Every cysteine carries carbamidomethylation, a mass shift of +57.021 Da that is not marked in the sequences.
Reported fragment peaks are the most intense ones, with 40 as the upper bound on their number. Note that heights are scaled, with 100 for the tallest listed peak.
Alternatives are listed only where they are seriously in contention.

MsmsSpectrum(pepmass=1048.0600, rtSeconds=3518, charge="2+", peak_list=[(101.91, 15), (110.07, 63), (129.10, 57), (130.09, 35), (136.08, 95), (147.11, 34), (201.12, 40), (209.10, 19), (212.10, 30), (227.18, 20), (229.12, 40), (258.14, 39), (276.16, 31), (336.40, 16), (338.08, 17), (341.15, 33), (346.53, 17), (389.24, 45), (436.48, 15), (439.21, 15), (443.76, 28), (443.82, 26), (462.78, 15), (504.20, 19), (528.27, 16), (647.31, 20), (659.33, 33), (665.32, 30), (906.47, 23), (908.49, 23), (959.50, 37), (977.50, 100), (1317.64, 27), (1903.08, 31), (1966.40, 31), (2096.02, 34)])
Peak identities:
y1 147.11
y2 276.16
y3 389.24
b2 229.12
b5 528.27
b6 665.32
b8 906.47
b9 977.50
b12 1317.64
b12^2 659.33
y1-H2O 129.10
y1-NH3 130.09
y2-H2O 258.14
b4-H2O 439.21
b6-H2O 647.31
b9-H2O 959.50
a2 201.12
int AH 209.10
int PN 212.10
int LI 227.18
int PNE 341.15
imm(H) 110.07
imm(Y) 136.08
Best match: EVIDAHLQAPNEYLILEK
Confidence: 99%
Modifications: none | Error: +2.7 ppm | Bond coverage: 9 of 17 | Protein: Alpha/beta fold hydrolase (FUT82_12860, A0A0B7GWZ7) | Position in protein: 212-229

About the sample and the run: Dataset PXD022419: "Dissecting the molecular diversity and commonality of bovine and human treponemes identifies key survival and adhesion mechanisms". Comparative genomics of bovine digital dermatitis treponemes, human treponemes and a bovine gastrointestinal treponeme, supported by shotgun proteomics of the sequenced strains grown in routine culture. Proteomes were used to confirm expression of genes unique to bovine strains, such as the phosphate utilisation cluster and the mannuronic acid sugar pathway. Experimental condition: material: cell pellet. The proteins had been digested by trypsin. MS used: Q Exactive.